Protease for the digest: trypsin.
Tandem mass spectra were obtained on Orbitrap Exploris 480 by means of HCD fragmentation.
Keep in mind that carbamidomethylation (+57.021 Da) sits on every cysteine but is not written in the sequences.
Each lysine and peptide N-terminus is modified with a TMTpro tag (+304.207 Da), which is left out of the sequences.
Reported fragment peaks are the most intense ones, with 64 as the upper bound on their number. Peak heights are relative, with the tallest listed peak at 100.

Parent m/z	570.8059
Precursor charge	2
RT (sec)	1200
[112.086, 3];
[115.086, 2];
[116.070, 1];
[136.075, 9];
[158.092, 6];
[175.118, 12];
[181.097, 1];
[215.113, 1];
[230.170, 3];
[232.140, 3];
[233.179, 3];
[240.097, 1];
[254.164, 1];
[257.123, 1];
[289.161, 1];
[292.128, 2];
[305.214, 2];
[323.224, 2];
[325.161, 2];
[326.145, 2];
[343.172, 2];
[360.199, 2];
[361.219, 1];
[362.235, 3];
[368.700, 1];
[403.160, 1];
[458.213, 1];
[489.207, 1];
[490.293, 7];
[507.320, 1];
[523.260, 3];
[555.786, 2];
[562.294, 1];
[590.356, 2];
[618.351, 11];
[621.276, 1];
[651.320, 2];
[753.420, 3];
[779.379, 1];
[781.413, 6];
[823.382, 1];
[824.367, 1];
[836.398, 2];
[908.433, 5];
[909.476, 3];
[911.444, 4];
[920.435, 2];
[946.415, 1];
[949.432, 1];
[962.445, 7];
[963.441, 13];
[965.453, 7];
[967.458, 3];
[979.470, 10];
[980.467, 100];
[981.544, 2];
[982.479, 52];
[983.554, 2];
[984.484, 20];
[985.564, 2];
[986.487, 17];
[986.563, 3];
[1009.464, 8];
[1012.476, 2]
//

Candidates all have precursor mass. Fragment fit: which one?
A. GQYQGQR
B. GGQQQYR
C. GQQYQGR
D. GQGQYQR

GQQYQGR, listed as C. For the b and y ions, the match counts are 7 for A, 3 for B, 11 for C and 5 for D.

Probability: 0.99
Annotation: imm. R-NH3 = 112.086; imm. Y = 136.075; y1-NH3 = 158.092; y1 = 175.118; y2-NH3 = 215.113; y2 = 232.140; intact tag = 305.214; y3-NH3 = 343.172; y3 = 360.199; b1 = 362.235; b2 = 490.293; y4 = 523.260; parent-NH3^2 = 562.294; a3 = 590.356; b3 = 618.351; y5 = 651.320; a4 = 753.420; y6 = 779.379; b4 = 781.413; b5 = 909.476